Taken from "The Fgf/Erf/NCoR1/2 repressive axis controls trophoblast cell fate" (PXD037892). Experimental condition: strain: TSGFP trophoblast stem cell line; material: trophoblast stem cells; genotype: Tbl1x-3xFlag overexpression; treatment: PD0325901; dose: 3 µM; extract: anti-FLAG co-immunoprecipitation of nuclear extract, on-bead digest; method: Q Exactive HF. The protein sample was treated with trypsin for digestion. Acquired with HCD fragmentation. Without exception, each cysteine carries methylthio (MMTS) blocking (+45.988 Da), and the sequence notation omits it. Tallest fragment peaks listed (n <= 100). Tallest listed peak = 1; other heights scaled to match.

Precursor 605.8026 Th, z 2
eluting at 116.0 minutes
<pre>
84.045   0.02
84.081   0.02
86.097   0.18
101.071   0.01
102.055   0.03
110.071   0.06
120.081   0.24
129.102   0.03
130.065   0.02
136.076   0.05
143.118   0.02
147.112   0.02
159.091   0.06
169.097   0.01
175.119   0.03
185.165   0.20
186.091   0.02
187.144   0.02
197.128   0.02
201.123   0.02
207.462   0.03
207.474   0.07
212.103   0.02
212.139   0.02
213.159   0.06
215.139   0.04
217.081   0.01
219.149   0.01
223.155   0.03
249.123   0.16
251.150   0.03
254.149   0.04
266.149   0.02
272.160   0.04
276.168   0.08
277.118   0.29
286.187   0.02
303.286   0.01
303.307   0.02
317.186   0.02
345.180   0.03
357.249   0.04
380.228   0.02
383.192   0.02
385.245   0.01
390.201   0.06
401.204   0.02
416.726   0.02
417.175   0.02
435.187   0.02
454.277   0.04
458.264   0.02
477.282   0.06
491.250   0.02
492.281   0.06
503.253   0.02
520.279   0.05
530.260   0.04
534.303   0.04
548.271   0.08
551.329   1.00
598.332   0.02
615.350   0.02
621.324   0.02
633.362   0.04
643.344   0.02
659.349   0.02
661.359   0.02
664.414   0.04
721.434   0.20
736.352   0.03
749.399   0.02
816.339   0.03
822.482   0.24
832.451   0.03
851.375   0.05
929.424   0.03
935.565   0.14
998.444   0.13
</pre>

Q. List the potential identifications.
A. LVFDDEPTFK
ID confidence: 99%
Lower-ranked matches: none

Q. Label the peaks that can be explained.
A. {"120.081": "immonium F", "185.165": "a2", "86.097": "immonium L/I", "998.444": "y8", "276.168": "y2-H2O", "213.159": "b2", "492.281": "y4", "851.375": "y7", "736.352": "y6", "129.102": "y1-H2O", "102.055": "immonium E", "147.112": "y1", "84.081": "immonium K-NH3", "84.045": "immonium E-H2O", "621.324": "y5"}

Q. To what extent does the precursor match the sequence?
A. Calculation gives m/z 605.8032, hence an error of -0.9 ppm.

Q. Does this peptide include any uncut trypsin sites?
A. Zero missed sites.

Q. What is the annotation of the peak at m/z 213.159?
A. Identity of m/z 213.159: b2 - the first 2 residues (LV), charge 1+.

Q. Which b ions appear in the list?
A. b2.